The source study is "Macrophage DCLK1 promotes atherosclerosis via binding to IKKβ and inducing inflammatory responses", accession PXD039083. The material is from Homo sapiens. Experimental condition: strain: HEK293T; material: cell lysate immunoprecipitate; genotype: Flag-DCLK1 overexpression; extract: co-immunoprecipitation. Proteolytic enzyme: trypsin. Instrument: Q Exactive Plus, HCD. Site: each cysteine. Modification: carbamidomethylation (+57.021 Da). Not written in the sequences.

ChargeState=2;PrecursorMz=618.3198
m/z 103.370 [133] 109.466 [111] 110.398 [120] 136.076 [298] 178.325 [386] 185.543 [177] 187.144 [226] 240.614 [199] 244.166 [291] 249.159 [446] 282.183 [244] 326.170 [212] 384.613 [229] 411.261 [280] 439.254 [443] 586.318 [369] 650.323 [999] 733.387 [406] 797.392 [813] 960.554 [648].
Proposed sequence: (pyro)-QTLLFSATM(ox)PK - probable, 90%
PTMs: cyclisation to pyroglutamate on the N-terminus and oxidation on M9; Chemical formula: C56H90N12O17S; Calculated mass: 1234.6268 Da; Error: -1.4 ppm; Bond coverage: 4 of 10; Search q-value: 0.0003; From protein: Probable ATP-dependent RNA helicase DDX41 (DDX41, Q9UJV9); Position in protein: 370-380; Organism: Homo sapiens; Neutral mass: 1234.625 Da
What each peak is: 650.323 -> y6, 797.392 -> y7, 439.254 -> b4, 733.387 -> y7-CH4SO, 586.318 -> b5, 244.166 -> y2, 411.261 -> a4, 326.170 -> b3